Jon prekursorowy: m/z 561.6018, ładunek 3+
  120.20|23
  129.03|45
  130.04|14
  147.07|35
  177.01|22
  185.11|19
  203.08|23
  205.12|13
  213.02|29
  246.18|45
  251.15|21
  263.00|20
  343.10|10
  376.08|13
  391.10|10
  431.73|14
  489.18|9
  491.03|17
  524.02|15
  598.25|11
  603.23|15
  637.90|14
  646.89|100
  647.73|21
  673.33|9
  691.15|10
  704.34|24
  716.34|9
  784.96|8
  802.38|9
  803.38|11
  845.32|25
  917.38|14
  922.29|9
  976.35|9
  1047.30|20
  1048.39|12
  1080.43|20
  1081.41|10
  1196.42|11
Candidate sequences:
  AGFDPDYDEALKDVK (almost certain, 99%)
Elemental formula: C75H111N17O27
Theoretical neutral mass: 1681.7835 Da
Precursor error: +0.0 ppm
Matched intensity: 53%
Bond coverage: 10 of 14
Measured neutral mass: 1681.784 Da
Order not fixed by the main ion series: A1-G2, P5-D6, A10-L11, K12-D13
Identified fragments:
147.07: y1 +K
246.18: y2 +V
489.18: y4 +KD
673.33: y6 +AL
802.38: y7 +E
917.38: y8 +D
1080.43: y9 +Y
646.89: y11^2+ +PD
431.73: y11^3+
704.34: y12^2+ +D
129.03: b2 +AG
391.10: b4 +FD
603.23: b6 +PD
343.10: y3-H2O
637.90: y11-H2O^2+
598.25: y10^2+ or b11^2+
120.20: immonium F

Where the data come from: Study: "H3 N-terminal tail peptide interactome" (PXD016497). The sample was obtained from Xenopus laevis. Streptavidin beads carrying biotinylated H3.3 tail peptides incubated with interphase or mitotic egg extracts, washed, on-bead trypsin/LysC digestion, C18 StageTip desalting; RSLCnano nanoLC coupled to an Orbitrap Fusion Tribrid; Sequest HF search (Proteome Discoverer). Conditions of this sample: material: egg extract; extract: biotinylated H3.3 N-terminal tail peptide pull-down, streptavidin beads. The protease here was trypsin. Ion dissociation was performed by HCD. Fragment tolerance: 0.5 m/z.